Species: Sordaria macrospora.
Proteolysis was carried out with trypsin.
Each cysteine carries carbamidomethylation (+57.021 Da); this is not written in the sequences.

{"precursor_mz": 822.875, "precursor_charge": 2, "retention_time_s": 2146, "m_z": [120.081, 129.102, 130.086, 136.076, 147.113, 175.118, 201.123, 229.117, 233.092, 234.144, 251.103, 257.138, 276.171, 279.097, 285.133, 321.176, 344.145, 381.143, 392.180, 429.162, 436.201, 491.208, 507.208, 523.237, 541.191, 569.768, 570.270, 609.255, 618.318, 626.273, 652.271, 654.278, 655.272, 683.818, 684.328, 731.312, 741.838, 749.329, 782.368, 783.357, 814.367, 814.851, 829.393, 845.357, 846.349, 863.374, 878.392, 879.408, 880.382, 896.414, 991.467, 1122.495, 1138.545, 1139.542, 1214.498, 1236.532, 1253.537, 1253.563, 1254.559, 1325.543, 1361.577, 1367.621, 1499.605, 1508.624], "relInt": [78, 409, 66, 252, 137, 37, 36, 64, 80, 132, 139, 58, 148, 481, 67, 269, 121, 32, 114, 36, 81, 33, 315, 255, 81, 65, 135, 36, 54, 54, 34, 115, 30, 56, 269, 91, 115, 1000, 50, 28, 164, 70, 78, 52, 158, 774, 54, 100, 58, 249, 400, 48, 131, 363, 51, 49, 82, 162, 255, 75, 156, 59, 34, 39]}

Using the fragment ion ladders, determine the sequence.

With m/z 822.875 and charge 2+, the precursor has a neutral mass of 1643.735 Da.

The y-ion series, read from the C-terminus, with a start of 19.018 (water plus a proton):
y1 147.113: +128.095 = K
y2 234.144: +87.031 = S
y3 321.176: +87.032 = S
y4 436.201: +115.025 = D
y5 523.237: +87.036 = S
y6 652.271: +129.034 = E
y7 749.329: +97.058 = P
y8 863.374: +114.045 = N
y9 991.467: +128.093 = K
y10 1138.545: +147.078 = F
y11 1253.563: +115.018 = D
MH+ exceeds the last y ion by 391.18, corresponding to a gap, not read here

b series, reading in from the N-terminus, initial value a proton (1.007):
b2 279.097: +278.090 = a gap (could be D + Y, or F + M, or M + M(+15.99), in either order)
b3 392.180: +113.083 = L/I
b4 507.208: +115.028 = D
b5 654.278: +147.070 = F
b6 782.368: +128.090 = K
b7 896.414: +114.046 = N
b9 1122.495: +226.081 = a gap (could be E + P, in either order)

Result: {278.090}LDFKNPESDSSK, incomplete where a mass is shown. Leu and Ile weigh the same, so both are written L.

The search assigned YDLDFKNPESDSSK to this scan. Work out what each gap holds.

- YD: calculated 278.090, observed 278.090
The peptide's calculated mass is 1643.731 Da.

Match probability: 0.99
Peak labels: {"749.329": "y7", "863.374": "y8", "279.097": "b2", "129.102": "y1-H2O", "991.467": "y9", "507.208": "b4", "321.176": "y3", "523.237": "y5", "136.076": "immonium Y", "896.414": "b7", "814.367": "prec-NH3^2", "1253.563": "y11", "846.349": "y8-NH3", "276.171": "int FK", "251.103": "a2", "147.113": "y1", "234.144": "y2", "1138.545": "y10", "344.145": "int DLD", "654.278": "b5", "392.180": "b3", "731.312": "y7-H2O", "436.201": "y4", "120.081": "immonium F", "130.086": "y1-NH3", "569.768": "y10^2", "229.117": "int DL", "683.818": "y12^2", "878.392": "b7-H2O", "845.357": "y8-H2O", "782.368": "b6", "1236.532": "y11-NH3", "1122.495": "b9", "429.162": "int PESD", "201.123": "int DL-CO", "652.271": "y6"}